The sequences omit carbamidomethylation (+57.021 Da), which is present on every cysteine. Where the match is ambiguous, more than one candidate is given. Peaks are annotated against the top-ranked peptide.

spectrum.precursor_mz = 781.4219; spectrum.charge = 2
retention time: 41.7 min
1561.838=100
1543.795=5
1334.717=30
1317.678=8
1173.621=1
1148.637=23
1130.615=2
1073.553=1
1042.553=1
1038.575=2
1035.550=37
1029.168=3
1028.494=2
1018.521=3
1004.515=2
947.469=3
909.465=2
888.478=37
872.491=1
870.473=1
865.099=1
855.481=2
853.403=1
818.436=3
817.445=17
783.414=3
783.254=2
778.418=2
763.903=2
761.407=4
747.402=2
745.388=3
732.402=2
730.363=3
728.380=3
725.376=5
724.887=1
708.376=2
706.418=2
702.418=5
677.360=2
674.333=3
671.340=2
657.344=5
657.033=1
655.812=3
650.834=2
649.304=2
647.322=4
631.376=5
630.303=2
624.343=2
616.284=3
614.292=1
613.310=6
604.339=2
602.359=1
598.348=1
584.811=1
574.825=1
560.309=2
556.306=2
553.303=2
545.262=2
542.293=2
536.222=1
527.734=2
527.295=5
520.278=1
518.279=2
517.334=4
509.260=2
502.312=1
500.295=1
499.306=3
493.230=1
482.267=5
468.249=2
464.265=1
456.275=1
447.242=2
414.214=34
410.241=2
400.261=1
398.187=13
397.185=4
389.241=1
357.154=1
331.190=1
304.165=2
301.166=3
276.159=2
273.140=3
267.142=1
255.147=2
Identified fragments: 276.159 is y2; 389.241 is y3; 397.185 is b3-NH3; 414.214 is b3; 447.242 is internal WLF; 499.306 is a4; 517.334 is y4; 518.279 is y9++; 527.295 is b4; 574.825 is y10++; 631.376 is y5; 657.344 is b5-NH3; 702.418 is y6; 708.376 is b12++; 724.887 is y12++; 728.380 is b6-NH3; 817.445 is y7; 870.473 is y8-H2O; 888.478 is y8; 1018.521 is y9-NH3; 1028.494 is b9-NH3; 1035.550 is y9; 1130.615 is y10-H2O; 1148.637 is y10; 1173.621 is b10; 1317.678 is y11-NH3; 1334.717 is y11; 1561.838 is parent
Rank 1: LNWLFADANKIEK
Match confidence: 0.99
Precursor mass error: -0.5 ppm; Share of listed intensity explained: 69%; Bonds covered: 12 of 12; Source protein: Phosphoribosylformylglycinamidine synthase (purL, A5FAQ1); Residues the ladder does not order: none

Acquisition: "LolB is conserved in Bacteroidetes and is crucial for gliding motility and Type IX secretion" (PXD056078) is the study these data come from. The sample is from Flavobacterium johnsoniae. Proteins were proteolysed with trypsin. Run on timsTOF Pro.